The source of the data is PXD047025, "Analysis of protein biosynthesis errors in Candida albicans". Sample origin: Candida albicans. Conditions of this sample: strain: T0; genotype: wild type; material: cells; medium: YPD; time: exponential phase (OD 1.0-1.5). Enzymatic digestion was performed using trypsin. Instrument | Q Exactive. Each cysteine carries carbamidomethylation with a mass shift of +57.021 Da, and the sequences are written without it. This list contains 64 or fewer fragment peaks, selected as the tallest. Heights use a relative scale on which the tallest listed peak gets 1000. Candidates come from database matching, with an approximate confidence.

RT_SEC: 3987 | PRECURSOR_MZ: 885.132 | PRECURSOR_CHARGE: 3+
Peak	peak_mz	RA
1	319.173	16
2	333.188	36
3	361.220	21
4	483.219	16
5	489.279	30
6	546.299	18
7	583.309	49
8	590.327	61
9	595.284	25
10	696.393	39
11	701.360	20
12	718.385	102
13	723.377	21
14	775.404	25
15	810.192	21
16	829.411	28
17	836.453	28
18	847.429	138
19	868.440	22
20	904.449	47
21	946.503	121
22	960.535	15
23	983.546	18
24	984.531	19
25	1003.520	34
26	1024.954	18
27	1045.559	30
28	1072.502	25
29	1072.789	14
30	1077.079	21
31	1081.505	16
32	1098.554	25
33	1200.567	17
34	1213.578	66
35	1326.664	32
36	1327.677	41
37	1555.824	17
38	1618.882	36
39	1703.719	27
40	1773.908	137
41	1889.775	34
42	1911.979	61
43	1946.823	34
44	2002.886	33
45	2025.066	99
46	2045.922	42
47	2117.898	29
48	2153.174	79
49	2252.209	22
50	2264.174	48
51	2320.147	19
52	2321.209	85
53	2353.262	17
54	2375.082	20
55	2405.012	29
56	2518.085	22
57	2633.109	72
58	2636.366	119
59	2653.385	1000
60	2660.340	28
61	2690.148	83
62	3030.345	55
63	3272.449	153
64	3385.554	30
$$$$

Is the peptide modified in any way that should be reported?
No reportable modification.

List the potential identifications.
ANDTVKIDLATGKIDDFIKFDTGR [firm, 99%]

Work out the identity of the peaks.
prec at 2653.385 | y18 at 2025.066 | b21 at 2321.209 | y19 at 2153.174 | y10 at 1213.578 | y17 at 1911.979 | y11 M+1 at 1327.677 | y3 at 333.188 | y11 at 1326.664 | y7 at 836.453 | y9 at 1098.554 | y5 at 595.284 | y20 at 2252.209 | y19^2 at 1077.079 | y6 at 723.377 | y8 at 983.546 | y21 at 2353.262 | b15 at 1555.824 | b5-H2O at 483.219

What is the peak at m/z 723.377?
It is y6 at m/z 723.377: the last 6 residues (KFDTGR), charge 1+.

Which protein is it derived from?
Small ribosomal subunit protein eS4 (RPS42, A0A1D8PCI6), residues 156 to 179 (not unique: other genes encoding it, 1).